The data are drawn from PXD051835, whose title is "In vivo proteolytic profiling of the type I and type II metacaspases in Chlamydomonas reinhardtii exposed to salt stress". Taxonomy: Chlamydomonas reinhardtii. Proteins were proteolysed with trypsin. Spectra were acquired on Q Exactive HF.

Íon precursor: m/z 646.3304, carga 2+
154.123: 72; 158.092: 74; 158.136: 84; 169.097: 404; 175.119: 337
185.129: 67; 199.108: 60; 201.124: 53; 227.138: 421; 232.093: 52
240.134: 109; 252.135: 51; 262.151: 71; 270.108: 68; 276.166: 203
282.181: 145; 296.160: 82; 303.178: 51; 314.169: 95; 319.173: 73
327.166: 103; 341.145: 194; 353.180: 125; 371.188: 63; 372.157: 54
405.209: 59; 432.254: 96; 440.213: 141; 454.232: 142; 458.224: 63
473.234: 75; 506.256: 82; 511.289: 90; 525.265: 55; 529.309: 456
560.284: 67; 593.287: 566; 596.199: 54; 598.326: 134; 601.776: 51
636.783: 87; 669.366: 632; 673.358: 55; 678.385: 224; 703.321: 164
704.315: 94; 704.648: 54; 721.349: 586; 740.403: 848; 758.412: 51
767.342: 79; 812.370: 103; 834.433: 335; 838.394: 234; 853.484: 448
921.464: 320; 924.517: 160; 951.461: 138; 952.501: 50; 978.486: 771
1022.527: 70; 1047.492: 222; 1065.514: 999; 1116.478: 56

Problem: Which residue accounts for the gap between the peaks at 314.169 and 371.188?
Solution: Spacing 57.019 -> glycine (G), residue mass 57.021.

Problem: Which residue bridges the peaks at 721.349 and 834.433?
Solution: Observed difference: 113.084. Matching residue: leucine or isoleucine (L/I). Residue mass: 113.084.

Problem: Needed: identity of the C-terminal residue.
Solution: Arginine (R)

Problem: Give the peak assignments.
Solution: 175.119 y1, 276.166 y2, 405.209 y3, 506.256 y4, 593.287 y5, 721.349 y6, 834.433 y7, 921.464 y8, 978.486 y9, 1065.514 y10, 227.138 b2, 314.169 b3, 371.188 b4, 458.224 b5, 158.092 y1-NH3, 704.315 y6-NH3, 1047.492 y10-H2O, 296.160 b3-H2O, 353.180 b4-H2O, 440.213 b5-H2O, 201.124 int(IS), 232.093 int(SGS)

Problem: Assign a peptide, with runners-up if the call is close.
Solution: (ac)-AISGSLQSTETR
Estimated probability: 99%